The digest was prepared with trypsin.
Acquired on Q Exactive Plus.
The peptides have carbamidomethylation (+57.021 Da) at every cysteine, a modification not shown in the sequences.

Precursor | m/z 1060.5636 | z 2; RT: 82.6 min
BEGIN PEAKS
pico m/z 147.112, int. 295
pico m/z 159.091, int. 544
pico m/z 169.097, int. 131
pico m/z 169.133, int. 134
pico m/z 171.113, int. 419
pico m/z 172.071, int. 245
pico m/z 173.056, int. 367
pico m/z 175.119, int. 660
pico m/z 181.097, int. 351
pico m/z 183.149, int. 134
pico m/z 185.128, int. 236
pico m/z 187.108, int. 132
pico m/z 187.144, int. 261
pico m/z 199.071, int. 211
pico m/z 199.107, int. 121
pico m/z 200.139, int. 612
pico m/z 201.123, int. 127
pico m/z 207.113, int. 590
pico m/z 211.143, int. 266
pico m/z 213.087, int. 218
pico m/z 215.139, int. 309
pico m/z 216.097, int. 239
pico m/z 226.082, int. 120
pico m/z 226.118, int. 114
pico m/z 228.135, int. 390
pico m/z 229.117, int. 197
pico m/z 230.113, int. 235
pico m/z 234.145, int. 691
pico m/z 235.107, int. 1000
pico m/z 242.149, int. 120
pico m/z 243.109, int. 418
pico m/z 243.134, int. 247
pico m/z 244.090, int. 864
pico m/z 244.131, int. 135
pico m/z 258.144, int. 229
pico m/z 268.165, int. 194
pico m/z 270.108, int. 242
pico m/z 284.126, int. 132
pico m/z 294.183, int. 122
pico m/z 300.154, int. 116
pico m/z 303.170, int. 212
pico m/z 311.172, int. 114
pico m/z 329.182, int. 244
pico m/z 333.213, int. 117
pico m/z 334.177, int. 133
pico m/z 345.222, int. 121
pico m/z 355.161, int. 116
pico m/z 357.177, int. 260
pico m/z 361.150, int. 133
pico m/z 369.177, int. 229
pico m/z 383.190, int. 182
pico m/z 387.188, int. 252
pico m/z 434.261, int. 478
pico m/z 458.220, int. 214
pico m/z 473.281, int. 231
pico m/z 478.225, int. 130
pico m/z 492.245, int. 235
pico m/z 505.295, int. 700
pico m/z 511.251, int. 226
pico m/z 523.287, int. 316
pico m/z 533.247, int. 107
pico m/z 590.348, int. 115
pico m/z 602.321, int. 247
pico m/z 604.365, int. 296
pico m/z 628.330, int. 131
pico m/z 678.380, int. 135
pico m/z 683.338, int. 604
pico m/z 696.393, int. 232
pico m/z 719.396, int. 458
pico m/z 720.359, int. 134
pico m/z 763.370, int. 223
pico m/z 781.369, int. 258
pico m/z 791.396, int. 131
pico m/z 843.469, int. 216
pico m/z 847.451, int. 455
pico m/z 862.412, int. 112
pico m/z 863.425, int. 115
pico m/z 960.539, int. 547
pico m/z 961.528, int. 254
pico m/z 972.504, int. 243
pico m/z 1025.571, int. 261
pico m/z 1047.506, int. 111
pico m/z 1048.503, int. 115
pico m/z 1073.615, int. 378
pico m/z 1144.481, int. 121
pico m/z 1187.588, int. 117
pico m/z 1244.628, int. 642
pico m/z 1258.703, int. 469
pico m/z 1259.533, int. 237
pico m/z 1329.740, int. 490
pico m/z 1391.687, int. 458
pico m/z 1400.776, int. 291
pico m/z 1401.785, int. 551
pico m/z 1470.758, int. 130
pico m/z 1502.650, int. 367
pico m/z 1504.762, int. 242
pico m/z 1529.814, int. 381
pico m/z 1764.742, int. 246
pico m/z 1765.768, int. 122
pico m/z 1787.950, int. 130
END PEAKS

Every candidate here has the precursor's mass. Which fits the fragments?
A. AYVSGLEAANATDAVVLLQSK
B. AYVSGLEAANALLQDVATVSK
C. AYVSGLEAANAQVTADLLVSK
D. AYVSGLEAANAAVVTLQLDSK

B
b and y ions matched in the spectrum: 13 for A, 20 for B, 15 for C and 13 for D.

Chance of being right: 99%
Matched peaks: y1 (147.112); y2 (234.145); y3 (333.213); y4 (434.261); y5 (505.295); y6 (604.365); y7 (719.396); y8 (847.451); y9 (960.539); y10 (1073.615); y12 (1258.703); y13 (1329.740); y14 (1400.776); y15 (1529.814); b2 (235.107); b3 (334.177); b5 (478.225); b7 (720.359); b8 (791.396); b11 (1047.506); a2 (207.113); internal VSG-H2O (226.118); internal VSG (244.131); internal SGL (258.144); internal GLE (300.154); internal LQD (357.177); internal SGLE (387.188); b11+i (1048.503)